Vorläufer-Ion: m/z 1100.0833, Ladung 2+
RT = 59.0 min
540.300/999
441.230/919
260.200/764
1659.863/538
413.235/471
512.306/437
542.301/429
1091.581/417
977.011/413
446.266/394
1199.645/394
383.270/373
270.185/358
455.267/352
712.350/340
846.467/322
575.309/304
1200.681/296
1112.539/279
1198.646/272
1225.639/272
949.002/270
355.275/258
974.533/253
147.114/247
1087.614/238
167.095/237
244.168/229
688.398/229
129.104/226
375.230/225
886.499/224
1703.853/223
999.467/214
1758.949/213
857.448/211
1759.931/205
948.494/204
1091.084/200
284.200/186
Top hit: FVGHVGDSAELLQSALEADLK
Confidence in the match: secure
Molecular formula: C97H155N25O33; Calculated monoisotopic mass: 2198.1219 Da; Mass error: +13.7 ppm; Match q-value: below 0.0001; Species: Leuconostoc gelidum; Order taken from the database: F1-V2, G6-D7, S8-E10, S14-A15
Peak labels:
  147.114 y1
  260.200 y2
  375.230 y3
  446.266 y4
  575.309 y5
  688.398 y6
  846.467 y8
  974.533 y9
  1087.614 y10
  1659.863 y16
  948.494 y18^2
  977.011 y19^2
  441.230 b4
  540.300 b5
  712.350 b7
  999.467 b10
  1225.639 b12
  129.104 y1-18
  413.235 a4
  512.306 a5
  1091.084 parent-18^2
  949.002 y18^2+i
  1091.581 parent-18^2+i

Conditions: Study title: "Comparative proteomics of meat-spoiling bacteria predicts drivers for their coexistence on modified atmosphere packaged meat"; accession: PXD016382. Conditions of this sample: material: bacterial cells; medium: meat simulation medium; time: exponential growth phase. Proteolysis was carried out with trypsin. Peptides were fragmented with HCD and the spectra were recorded on Q Exactive HF-X.